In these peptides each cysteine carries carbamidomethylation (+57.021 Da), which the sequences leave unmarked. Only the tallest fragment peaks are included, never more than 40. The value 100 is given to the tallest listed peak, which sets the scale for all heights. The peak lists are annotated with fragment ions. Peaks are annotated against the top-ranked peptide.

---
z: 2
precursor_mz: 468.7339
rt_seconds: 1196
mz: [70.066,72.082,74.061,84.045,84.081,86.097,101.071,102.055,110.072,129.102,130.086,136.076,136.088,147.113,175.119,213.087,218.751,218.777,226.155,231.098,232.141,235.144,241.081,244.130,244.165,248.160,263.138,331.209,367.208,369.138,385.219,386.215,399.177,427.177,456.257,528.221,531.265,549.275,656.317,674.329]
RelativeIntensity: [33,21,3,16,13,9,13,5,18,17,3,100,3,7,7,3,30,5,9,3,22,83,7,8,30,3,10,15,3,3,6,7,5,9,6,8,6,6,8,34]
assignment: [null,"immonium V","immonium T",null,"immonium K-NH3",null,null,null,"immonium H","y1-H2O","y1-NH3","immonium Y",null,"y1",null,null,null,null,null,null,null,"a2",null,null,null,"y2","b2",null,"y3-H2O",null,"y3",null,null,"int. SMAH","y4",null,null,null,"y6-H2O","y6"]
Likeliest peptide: YVSMAHTK (0.99)
Mods: none; Calculated mass: 935.4535 Da; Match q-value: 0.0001; Species: Drosophila melanogaster; Measured neutral mass: 935.453 Da; Residues whose order the peaks leave open: Y1-V2, S3-M4

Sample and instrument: Sample from Drosophila melanogaster. Digestion: trypsin. Note that the data were acquired on Q Exactive HF with HCD fragmentation.